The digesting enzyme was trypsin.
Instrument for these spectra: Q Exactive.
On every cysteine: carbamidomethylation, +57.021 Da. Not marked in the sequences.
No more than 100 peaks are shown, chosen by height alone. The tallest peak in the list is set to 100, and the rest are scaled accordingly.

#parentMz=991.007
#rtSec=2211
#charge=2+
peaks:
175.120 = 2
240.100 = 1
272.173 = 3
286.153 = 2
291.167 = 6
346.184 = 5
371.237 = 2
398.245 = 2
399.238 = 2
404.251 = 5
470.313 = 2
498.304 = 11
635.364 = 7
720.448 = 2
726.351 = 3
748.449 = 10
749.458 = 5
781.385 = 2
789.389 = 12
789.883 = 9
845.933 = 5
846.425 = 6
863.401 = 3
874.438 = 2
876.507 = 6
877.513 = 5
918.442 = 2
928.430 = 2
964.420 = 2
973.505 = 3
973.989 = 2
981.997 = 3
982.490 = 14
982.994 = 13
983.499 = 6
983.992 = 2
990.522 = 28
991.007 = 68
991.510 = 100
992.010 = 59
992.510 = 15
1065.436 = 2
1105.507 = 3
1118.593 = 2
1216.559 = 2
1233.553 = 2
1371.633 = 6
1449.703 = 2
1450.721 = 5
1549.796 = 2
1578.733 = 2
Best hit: REILHVQGGQCGNQIGSK
Confidence in the match: firm
Modified residues: only the fixed ones
Chemical formula: C81H137N29O27S
Calculated mass: 1979.9959 Da
Bonds covered: 9 of 17
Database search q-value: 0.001
Measured neutral mass: 1979.999 Da
Order not shown by the fragments: R1-E2, L4-V6, G8-Q10, C11-N13, S17-K18
Ion assignments: y3 = 291.167 | y4 = 404.251 | y8 = 863.401 | y11 = 1105.507 | y12 = 1233.553 | b2 = 286.153 | b3 = 399.238 | b6 = 748.449 | b7 = 876.507 | b10 = 1118.593 | b13 = 1449.703 | b14²⁺ = 789.389 | b15²⁺ = 845.933 | b16²⁺ = 874.438 | y12-NH3 = 1216.559 | y14-H2O²⁺ = 726.351 | a3 = 371.237 | precursor-H2O²⁺ = 981.997 | precursor-NH3²⁺ = 982.490 | precursor²⁺ = 991.007 | b6 isotope = 749.458 | b7 isotope = 877.513 | precursor-NH3²⁺ isotope = 982.994 | precursor-NH3²⁺ 2nd isotope = 983.499 | precursor-NH3²⁺ 3rd isotope = 983.992 | precursor²⁺ isotope = 991.510 | precursor²⁺ 2nd isotope = 992.010 | precursor²⁺ 3rd isotope = 992.510